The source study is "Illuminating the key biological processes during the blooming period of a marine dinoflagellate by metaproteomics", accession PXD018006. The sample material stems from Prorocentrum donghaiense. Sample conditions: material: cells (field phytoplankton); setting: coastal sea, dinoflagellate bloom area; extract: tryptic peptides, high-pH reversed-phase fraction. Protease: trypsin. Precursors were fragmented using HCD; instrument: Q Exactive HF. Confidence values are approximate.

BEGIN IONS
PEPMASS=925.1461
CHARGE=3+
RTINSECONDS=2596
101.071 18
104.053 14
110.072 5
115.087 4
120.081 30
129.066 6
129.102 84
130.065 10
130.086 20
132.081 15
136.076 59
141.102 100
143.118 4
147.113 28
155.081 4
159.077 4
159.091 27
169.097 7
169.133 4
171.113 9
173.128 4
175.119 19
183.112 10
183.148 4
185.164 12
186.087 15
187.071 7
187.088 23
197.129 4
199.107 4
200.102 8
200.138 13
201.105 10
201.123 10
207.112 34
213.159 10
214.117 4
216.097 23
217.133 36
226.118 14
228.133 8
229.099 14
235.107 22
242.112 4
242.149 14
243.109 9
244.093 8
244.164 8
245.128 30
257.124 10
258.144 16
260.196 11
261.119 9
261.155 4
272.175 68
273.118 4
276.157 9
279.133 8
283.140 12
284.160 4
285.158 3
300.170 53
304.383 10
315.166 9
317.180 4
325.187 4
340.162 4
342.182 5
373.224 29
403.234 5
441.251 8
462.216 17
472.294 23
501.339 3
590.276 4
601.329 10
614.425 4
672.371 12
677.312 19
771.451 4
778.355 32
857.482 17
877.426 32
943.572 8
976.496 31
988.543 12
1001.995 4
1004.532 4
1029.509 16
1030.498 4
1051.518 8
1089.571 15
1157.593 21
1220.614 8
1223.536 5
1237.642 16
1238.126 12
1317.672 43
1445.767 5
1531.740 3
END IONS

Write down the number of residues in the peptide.
25 residues.

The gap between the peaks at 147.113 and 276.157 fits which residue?
Spacing 129.044 -> glutamate (E), residue mass 129.043.

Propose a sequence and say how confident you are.
1. LWPFKVEAGQGDKPMIVVTSQGEEK: secure, 99%

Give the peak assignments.
Q immonium = 101.071 | M immonium = 104.053 | F immonium = 120.081 | y1-H2O+ = 129.102 | y1-NH3+ = 130.086 | y1+ = 147.113 | W immonium = 159.091 | internal-GQG = 243.109 | internal-AGQ = 257.124 | y2-H2O+ = 258.144 | a2+ = 272.175 | internal-SQG = 273.118 | y2+ = 276.157 | b2+ = 300.170 | internal-PMI = 342.182 | internal-PFK = 373.224 | internal-PMIV = 441.251 | y4+ = 462.216 | internal-PFKV = 472.294 | y5+ = 590.276 | internal-PFKVEA = 672.371 | y6+ = 677.312 | b6+ = 771.451 | y7+ = 778.355 | y8+ = 877.426 | y9+ = 976.496 | y19++ = 1001.995 | y20++ = 1051.518 | y10+ = 1089.571 | y11+ = 1220.614 | y23++ = 1237.642 | y12+ = 1317.672 | y13+ = 1445.767

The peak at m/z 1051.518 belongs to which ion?
The peak at m/z 1051.518 is the ion y20++, which here means the last 20 residues (VEAGQGDKPMIVVTSQGEEK), charge 2+.